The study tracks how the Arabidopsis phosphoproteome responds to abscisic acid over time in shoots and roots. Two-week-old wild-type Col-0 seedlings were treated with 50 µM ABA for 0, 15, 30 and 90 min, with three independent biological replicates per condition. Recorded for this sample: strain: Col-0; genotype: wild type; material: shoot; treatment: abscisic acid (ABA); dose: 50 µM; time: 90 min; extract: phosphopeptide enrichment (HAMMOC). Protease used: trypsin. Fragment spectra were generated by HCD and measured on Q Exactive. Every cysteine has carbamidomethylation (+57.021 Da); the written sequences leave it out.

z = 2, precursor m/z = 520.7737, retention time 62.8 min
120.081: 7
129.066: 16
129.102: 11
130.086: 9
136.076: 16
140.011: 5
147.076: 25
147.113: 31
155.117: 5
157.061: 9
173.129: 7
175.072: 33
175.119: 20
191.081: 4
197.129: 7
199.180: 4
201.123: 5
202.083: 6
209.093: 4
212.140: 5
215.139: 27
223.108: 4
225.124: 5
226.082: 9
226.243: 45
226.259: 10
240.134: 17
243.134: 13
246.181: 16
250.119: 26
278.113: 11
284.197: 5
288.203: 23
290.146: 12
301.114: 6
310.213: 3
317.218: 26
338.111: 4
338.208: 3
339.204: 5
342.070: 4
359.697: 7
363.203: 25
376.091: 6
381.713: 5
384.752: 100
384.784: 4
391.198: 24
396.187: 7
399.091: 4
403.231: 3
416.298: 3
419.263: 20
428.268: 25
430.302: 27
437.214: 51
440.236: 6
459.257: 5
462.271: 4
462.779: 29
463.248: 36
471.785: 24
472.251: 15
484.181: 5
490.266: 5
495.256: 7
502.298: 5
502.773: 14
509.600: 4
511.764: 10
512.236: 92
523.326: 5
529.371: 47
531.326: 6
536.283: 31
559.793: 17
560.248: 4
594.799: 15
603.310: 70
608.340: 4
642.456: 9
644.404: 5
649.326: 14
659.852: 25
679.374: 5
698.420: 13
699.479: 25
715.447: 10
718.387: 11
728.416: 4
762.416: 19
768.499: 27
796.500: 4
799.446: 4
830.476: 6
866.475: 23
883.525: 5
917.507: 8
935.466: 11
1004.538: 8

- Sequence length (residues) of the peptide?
  The peptide has 10 residues.

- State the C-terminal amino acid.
  K = lysine.

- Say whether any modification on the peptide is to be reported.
  Yes. To report: phosphorylation on S3.

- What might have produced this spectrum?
  SSS[Phospho]GLVIAVK (confidence 99%)

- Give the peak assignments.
  y1-H2O (129.102), y1-NH3 (130.086), a2 (147.076), y1 (147.113), b2-H2O (157.061), b2 (175.072), y2 (246.181), VIA internal (284.197), b4-H3PO4 (301.114), y3 (317.218), S[Phospho]GL internal (338.111), b3 (342.070), y8-H3PO4++ (384.752), b4 (399.091), y9-H3PO4++ (428.268), y4 (430.302), precursor-H3PO4++ (471.785), precursor-H2O++ (511.764), y5 (529.371), y6 (642.456), y7 (699.479), y8-H3PO4 (768.499), y8 (866.475)

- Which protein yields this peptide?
  Probable serine/threonine-protein kinase PBL1 (PBL1, Q8H186), residues 90 to 99.

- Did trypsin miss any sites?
  None present.

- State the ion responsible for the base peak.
  The ion observed at m/z 384.752 is y8-H3PO4++. It represents the last 8 residues (SGLVIAVK), charge 2+ after loss of phosphoric acid.

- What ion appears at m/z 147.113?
  That's y1 at m/z 147.113, in other words the last residue (K), charge 1+.